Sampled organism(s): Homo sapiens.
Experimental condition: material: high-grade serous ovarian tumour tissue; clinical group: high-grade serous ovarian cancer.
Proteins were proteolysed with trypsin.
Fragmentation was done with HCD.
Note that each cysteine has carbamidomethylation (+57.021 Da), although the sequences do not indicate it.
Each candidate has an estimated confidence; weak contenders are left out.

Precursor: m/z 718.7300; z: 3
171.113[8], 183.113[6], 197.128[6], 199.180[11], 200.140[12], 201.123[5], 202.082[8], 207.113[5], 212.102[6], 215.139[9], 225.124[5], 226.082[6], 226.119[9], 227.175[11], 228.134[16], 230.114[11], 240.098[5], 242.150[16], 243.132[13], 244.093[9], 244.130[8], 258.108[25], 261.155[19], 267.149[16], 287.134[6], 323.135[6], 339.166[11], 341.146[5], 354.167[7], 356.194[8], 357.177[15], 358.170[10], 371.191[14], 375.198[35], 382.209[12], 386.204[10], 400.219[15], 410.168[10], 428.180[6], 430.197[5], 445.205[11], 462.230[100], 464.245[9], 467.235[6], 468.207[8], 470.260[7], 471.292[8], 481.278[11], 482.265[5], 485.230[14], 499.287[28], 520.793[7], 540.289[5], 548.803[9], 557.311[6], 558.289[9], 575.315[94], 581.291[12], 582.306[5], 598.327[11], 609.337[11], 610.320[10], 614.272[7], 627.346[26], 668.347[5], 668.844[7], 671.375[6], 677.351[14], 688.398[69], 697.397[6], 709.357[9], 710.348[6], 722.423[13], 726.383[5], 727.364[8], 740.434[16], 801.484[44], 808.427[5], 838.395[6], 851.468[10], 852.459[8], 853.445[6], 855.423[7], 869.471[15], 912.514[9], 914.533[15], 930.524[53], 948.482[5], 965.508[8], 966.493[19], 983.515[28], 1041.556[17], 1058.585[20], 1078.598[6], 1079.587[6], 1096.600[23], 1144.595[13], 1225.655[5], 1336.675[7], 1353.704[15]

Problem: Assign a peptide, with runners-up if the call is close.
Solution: LGTQVQLENLQELLLSNNK, probability 99%

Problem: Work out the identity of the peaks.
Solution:
m/z 462.230: y4
m/z 575.315: y5
m/z 688.398: y6
m/z 930.524: y8
m/z 801.484: y7
m/z 375.198: y3
m/z 983.515: b9
m/z 499.287: b5
m/z 627.346: b6
m/z 258.108: internal-QE
m/z 1096.600: b10
m/z 1058.585: y9
m/z 261.155: y2
m/z 966.493: b9-NH3
m/z 1041.556: y9-NH3
m/z 740.434: b7
m/z 228.134: internal-QV
m/z 242.150: internal-QL
m/z 869.471: b8
m/z 1353.704: b12
m/z 400.219: b4
m/z 357.177: internal-LEN
m/z 371.191: internal-QLE
m/z 722.423: b7-H2O
m/z 243.132: internal-LE
m/z 382.209: b4-H2O
m/z 200.140: internal-QV-CO
m/z 481.278: b5-H2O
m/z 609.337: b6-H2O
m/z 227.175: internal-LL
m/z 230.114: internal-TQ
m/z 199.180: internal-LL-CO
m/z 339.166: internal-LEN-H2O
m/z 445.205: y4-NH3
m/z 358.170: y3-NH3
m/z 610.320: b6-NH3
m/z 851.468: b8-H2O
m/z 386.204: internal-GTQV
m/z 912.514: y8-H2O
m/z 215.139: internal-LE-CO
m/z 244.093: internal-EN
m/z 558.289: y5-NH3
m/z 244.130: y2-NH3
m/z 202.082: internal-SN
m/z 171.113: b2
m/z 356.194: internal-QVQ
m/z 965.508: b9-H2O
m/z 471.292: a5
m/z 1336.675: b12-NH3
m/z 520.793: y9-H2O(2+)
m/z 470.260: internal-VQLE
m/z 226.082: internal-EN-H2O
m/z 287.134: internal-GTQ
m/z 183.113: internal-LS-H2O
m/z 671.375: y6-NH3
m/z 212.102: internal-TQ-H2O
m/z 1078.598: b10-H2O
m/z 482.265: b5-NH3
m/z 201.123: internal-LS
m/z 240.098: internal-QE-H2O
m/z 225.124: internal-LE-H2O